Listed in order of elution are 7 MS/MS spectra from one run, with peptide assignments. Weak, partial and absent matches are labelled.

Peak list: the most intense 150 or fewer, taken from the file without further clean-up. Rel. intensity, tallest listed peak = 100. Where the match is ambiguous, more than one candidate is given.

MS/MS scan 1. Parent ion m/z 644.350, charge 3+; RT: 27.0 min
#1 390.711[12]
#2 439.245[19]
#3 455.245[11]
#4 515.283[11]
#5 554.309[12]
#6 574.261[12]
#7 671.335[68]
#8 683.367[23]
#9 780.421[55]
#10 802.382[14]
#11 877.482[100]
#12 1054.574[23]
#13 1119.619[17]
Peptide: SVKVQQQQQPPPAWPGR (probable)
Elemental formula: C86H135N27O24
Matched intensity: 67%
Neutral mass: 1930.028 Da
Specificity: one end was not made by the enzyme
Peak identities: 515.283 (y4), 683.367 (y6), 780.421 (y7), 390.711 (y7^2), 877.482 (y8), 439.245 (y8^2), 1054.574 (b9), 455.245 (b8-NH3^2)

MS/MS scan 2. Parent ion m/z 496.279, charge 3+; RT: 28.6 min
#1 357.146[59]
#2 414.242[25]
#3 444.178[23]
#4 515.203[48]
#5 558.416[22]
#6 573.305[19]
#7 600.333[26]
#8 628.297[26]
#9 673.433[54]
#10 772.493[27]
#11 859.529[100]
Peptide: PSGDSALSVDGKIIK (probable)
Elemental formula: C64H111N17O23
Matched intensity: 78%
Neutral mass: 1485.815 Da
Peak identities: 673.433 (y6), 772.493 (y7), 859.529 (y8), 357.146 (b4), 444.178 (b5), 515.203 (b6), 628.297 (b7)

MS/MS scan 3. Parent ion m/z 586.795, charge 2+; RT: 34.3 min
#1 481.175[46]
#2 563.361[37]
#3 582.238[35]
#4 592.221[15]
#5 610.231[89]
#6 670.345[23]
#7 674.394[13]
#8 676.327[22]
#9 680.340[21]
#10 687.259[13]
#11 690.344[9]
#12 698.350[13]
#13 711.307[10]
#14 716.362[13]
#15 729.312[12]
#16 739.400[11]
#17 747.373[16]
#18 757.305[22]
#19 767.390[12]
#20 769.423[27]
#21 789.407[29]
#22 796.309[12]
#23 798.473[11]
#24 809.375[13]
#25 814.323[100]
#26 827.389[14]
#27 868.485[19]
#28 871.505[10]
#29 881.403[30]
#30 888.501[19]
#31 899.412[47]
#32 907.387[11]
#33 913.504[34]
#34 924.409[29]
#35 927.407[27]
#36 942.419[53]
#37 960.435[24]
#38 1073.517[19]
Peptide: VLDEEFGIVK plus an aluminium ion in place of three protons (+23.958 Da), site not determined (probable)
Neutral mass: 1171.575 Da
Peak identities: 563.361 (y5), 716.362 (y6), 960.435 (y8), 1073.517 (y9), 610.231 (b5), 757.305 (b6), 814.323 (b7), 927.407 (b8), 698.350 (y6-H2O), 827.389 (y7-H2O), 942.419 (y8-H2O), 592.221 (b5-H2O), 796.309 (b7-H2O), 582.238 (a5), 729.312 (a6), 899.412 (a8)

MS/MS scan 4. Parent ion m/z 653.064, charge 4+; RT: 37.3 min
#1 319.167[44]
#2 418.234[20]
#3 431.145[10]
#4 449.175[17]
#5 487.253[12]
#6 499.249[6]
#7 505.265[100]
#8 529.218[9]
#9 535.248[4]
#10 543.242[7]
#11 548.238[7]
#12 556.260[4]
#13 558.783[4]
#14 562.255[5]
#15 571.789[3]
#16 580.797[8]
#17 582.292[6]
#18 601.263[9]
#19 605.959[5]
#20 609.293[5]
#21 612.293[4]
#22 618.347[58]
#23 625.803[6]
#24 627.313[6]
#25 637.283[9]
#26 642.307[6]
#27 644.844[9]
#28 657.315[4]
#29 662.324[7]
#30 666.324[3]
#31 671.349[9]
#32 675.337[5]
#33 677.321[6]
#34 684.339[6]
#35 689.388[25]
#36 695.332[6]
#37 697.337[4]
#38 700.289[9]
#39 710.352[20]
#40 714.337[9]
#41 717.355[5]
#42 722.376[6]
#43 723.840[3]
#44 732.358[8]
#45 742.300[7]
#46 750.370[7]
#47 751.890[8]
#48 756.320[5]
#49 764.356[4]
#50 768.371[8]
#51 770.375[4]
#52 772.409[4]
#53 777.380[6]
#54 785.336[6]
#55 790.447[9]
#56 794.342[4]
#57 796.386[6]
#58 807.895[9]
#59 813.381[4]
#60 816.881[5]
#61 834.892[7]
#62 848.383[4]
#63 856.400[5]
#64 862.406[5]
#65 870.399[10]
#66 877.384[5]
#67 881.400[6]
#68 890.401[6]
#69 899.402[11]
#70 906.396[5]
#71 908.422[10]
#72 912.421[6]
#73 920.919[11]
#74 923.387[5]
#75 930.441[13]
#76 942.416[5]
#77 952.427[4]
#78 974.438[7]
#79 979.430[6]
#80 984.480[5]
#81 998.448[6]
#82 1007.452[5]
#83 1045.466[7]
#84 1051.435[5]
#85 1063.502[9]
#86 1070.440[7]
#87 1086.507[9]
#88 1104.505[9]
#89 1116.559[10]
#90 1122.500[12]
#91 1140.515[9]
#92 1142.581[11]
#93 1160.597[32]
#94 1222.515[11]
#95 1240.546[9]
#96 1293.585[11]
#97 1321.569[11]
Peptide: YDSTLGIFDADVKPSGETAISVDGK + an aluminium ion in place of three protons (+23.958 Da) (site open) (uncertain)
Neutral mass: 2608.227 Da
Peak identities: 319.167 (y3), 418.234 (y4), 505.265 (y5), 618.347 (y6), 689.388 (y7), 790.447 (y8), 1160.597 (y12), 580.797 (y12^2), 644.844 (y13^2), 751.890 (y15^2), 930.441 (y18^2), 677.321 (y20^3), 637.283 (b6), 750.370 (b7), 1222.515 (b11), 1321.569 (b12), 487.253 (y5-H2O), 772.409 (y8-H2O), 1142.581 (y12-H2O), 571.789 (y12-H2O^2), 848.383 (y17-NH3^2), 1063.502 (y21-NH3^2), 449.175 (b4-H2O), 562.255 (b5-H2O), 732.358 (b7-H2O), 952.427 (b18-NH3^2), 609.293 (a6), 722.376 (a7), 543.242 (PSGETA internal)

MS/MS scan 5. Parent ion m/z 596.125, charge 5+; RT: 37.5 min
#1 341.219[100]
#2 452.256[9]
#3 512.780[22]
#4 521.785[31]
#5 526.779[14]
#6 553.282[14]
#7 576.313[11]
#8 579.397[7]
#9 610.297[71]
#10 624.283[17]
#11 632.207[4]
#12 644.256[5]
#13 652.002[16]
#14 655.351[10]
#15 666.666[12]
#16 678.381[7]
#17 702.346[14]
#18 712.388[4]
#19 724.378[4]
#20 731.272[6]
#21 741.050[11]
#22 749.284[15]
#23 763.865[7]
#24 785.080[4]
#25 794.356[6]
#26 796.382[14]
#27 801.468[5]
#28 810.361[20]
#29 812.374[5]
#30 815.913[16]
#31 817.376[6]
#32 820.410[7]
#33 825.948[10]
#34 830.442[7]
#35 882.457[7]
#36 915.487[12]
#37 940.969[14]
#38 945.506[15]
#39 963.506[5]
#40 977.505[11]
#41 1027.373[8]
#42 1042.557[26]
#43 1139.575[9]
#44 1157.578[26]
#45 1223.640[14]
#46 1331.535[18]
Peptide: NGIAVEKPIYNHVTGLLDPPELIQPPK + an aluminium ion in place of three protons (+23.958 Da) (site open) (uncertain)
Neutral mass: 2975.589 Da
Peak identities: 341.219 (y3), 945.506 (y8), 1042.557 (y9), 521.785 (y9^2), 1157.578 (y10), 712.388 (b7), 452.256 (y4-NH3), 830.442 (y7-H2O), 512.780 (y9-H2O^2), 1139.575 (y10-H2O), 702.346 (PPE(+23.96)LIQ internal), 724.378 (PIYNHV internal)

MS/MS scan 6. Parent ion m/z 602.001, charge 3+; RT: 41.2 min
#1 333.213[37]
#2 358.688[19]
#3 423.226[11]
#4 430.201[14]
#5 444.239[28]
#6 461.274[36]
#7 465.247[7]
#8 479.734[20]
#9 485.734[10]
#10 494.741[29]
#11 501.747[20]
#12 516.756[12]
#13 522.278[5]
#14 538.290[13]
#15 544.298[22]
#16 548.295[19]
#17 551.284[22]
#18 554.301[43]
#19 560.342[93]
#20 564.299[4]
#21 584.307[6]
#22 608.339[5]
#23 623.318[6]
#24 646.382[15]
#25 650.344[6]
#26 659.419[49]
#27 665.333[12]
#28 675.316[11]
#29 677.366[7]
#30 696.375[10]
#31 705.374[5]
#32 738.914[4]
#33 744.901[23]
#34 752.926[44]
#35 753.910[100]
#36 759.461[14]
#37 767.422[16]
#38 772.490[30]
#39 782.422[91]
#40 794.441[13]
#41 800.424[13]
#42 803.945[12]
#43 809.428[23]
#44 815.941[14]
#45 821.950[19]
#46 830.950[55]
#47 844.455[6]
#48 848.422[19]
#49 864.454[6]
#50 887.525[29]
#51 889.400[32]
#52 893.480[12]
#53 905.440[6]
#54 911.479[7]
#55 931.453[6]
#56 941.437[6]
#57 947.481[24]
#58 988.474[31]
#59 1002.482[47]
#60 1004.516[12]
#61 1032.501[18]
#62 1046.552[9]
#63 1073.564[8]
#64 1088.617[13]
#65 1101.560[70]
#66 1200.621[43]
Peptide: VPTPNVSVVDLVVQVSK and an aluminium ion in place of three protons (+23.958 Da), position not fixed by the fragments (probable)
Neutral mass: 1802.981 Da
Peak identities: 333.213 (y3), 461.274 (y4), 560.342 (y5), 659.419 (y6), 772.490 (y7), 911.479 (y8), 705.374 (y13^2), 753.910 (y14^2), 608.339 (b6), 794.441 (b8), 1032.501 (b10), 444.239 (y4-NH3), 893.480 (y8-H2O), 696.375 (y13-H2O^2), 744.901 (y14-H2O^2), 844.455 (y16-NH3^2), 677.366 (b7-H2O)

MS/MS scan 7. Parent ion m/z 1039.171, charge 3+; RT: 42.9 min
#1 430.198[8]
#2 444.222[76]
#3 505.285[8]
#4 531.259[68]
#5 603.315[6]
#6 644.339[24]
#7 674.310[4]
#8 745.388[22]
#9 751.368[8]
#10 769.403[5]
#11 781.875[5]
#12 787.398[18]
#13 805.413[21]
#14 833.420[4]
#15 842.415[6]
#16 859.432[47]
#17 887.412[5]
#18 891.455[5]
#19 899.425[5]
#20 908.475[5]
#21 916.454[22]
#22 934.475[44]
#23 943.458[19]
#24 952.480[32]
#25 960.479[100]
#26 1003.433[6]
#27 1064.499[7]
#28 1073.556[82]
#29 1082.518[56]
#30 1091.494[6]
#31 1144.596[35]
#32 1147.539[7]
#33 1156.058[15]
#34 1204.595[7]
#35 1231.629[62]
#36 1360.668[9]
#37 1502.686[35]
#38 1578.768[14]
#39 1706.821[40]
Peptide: TTSGTPFLFPTTGTGAW(+31.99)ESALTNTLSPGDR (uncertain)
Neutral mass: 3114.491 Da
Peak identities: 444.222 (y4), 531.259 (y5), 644.339 (y6), 745.388 (y7), 859.432 (y8), 960.479 (y9), 1073.556 (y10), 1144.596 (y11), 1231.629 (y12), 1360.668 (y13), 1578.768 (y14), 1706.821 (y16), 1082.518 (y21^2), 1156.058 (y22^2), 805.413 (b8), 952.480 (b9), 842.415 (y8-NH3), 943.458 (y9-NH3), 1147.539 (y22-NH3^2), 430.198 (b5-H2O), 674.310 (b7-H2O), 787.398 (b8-H2O), 934.475 (b9-H2O), 505.285 (PFLF internal)

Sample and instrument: The material is from Arabidopsis thaliana. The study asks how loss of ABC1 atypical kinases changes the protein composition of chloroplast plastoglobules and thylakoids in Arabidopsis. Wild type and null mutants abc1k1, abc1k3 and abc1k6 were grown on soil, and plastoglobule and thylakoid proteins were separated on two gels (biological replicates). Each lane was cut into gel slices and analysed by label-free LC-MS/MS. Conditions of this sample: strain: Col-0; time: 2.5 weeks growth; medium: soil, 16 hour photoperiod. For digestion, trypsin was used. The instrument was Q Exactive.